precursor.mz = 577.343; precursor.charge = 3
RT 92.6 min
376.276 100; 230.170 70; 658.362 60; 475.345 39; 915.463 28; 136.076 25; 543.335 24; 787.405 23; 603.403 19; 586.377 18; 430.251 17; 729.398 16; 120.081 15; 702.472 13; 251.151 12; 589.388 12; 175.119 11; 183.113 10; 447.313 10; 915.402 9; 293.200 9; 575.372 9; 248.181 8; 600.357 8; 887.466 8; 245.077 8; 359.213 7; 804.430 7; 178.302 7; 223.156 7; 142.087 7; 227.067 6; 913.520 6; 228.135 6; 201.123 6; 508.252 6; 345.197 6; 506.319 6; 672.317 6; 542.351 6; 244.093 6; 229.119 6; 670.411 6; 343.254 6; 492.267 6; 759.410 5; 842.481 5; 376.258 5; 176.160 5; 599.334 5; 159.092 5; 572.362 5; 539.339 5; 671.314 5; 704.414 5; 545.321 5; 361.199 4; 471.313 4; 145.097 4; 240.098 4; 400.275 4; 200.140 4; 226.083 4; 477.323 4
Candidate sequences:
1) (+229.16)-EALDEQLVQVK(+229.16) (confident)
Calculated mass: 1729.0027 Da; Cleavages seen: 10 of 10; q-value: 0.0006; Taxon: Mus musculus; Observed mass: 1729.007 Da; Stretches of unproven order: none
What each peak is: 376.276: y1, 475.345: y2, 603.403: y3, 702.472: y4, 359.213: b1, 430.251: b2, 543.335: b3, 658.362: b4, 787.405: b5, 915.463: b6, 586.377: y3-NH3, 759.410: a5, 887.466: a6, 200.140: int. VQ-CO, 201.123: int. LD-CO, 227.067: int. DE-H2O, 228.135: int. VQ, 229.119: int. LD, 245.077: int. DE, 230.170: whole tag

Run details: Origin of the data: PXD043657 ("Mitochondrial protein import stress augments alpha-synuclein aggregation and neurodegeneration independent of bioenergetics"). The sample material stems from Mus musculus. The sample was digested using trypsin. MS instrument: Orbitrap Fusion Lumos.